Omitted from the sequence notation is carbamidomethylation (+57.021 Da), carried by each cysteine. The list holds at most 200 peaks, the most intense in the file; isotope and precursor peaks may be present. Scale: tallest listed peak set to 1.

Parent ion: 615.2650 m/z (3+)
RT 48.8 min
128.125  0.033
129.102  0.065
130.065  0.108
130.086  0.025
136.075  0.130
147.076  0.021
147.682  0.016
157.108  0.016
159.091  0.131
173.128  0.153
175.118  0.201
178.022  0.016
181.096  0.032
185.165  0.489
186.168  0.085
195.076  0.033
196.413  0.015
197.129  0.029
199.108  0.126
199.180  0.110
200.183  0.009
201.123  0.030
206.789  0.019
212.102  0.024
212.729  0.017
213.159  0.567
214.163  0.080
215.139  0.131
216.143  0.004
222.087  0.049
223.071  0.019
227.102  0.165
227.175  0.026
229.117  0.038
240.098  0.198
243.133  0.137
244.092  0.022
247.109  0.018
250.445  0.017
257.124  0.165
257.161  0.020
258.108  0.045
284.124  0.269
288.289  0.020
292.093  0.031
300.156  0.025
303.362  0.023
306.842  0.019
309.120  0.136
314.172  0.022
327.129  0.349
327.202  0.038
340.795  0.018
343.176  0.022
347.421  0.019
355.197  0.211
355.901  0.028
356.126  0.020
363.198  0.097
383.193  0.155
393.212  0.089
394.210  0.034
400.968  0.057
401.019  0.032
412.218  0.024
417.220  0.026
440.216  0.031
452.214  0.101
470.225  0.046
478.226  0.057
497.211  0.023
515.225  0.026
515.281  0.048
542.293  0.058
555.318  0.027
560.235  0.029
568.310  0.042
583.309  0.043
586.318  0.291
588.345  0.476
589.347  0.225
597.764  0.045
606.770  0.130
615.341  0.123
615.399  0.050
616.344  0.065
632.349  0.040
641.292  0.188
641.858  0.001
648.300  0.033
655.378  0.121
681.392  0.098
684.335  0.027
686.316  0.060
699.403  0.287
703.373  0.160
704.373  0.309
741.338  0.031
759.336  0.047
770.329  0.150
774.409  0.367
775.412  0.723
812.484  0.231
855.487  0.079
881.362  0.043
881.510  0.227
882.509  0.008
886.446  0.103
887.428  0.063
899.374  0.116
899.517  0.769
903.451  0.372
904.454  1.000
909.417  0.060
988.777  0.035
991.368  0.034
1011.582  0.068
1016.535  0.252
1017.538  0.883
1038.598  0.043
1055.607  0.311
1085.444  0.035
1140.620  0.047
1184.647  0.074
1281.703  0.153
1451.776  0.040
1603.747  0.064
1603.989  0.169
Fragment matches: [(175.118, "y1 +R"), (363.198, "y3 +ST"), (478.226, "y4 +D"), (641.292, "y5 +Y"), (770.329, "y6 +E"), (899.374, "y7 +E"), (1085.444, "y8 +W"), (560.235, "b5"), (759.336, "b7 +AQ"), (157.108, "y1-H2O"), (881.362, "y7-H2O"), (136.075, "immonium Y"), (159.091, "immonium W")]
ID: MPTTEAQWEEYDSTR
Posterior probability: 0.90
Close rivals: none close
Elemental formula: C78H114N20O30S
Error: +0.1 ppm
Explained intensity: 8%
Bond coverage: 8 of 14
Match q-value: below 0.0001
Source protein: Innexin (inx, A0A3Q0KNK2)
Species: Schistosoma mansoni
Order not shown by the fragments: M1-E5, A6-Q7, S13-T14
Likely interfering peptide: VLIEADNSLVR/2 at m/z 614.85, with b2 213.159, y5 588.345, y6 703.373, y7 774.409, y8 903.451, y9 1016.535

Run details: Taxonomy: Schistosoma mansoni. The sample: material: esophageal fragment of adult worm; time: adult, 45 days after mouse infection. The protease used was trypsin. Measured on Q Exactive HF.